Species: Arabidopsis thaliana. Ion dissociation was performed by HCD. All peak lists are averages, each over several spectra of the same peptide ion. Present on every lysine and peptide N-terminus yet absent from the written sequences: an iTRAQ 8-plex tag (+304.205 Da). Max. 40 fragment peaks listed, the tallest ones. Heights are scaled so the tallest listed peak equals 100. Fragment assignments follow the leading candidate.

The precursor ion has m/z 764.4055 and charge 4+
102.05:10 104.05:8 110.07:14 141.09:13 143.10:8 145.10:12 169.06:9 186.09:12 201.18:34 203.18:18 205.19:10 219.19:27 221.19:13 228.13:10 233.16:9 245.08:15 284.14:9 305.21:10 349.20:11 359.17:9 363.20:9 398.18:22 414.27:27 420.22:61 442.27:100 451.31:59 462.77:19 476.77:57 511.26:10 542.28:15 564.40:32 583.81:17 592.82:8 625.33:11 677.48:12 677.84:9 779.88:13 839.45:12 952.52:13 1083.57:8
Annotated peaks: 442.27 [b1], 420.22 [b4++], 451.31 [y1], 476.77 [b5++], 564.40 [y2], 414.27 [a1], 398.18 [PWN internal], 583.81 [b7-H2O++], 245.08 [DE internal], 542.28 [b6++], 110.07 [imm. H], 779.88 [b11++], 952.52 [b5], 186.09 [GQ internal], 677.48 [y3], 839.45 [b4], 511.26 [PWNI internal], 305.21 [tag ion], 102.05 [imm. E], 228.13 [NI internal], 284.14 [PW internal], 363.20 [b3++], 359.17 [NIM internal], 677.84 [b9-H2O++], 104.05 [imm. M], 592.82 [b7++], 1083.57 [b6]
Possible peptides:
- HPWNIMTTSADEGQFLNMLIK (0.99)
Molecular formula: C123[13C]14H216N34[15N]2O38S2; Calculated monoisotopic mass: 3053.5928 Da; Protein: Caffeoyl-CoA O-methyltransferase 1 (CCOAOMT1, O49499); Protein positions: 68-88; Taxon: Arabidopsis thaliana; Residues the ladder does not order: P2-W3, T8-D11, E12-M18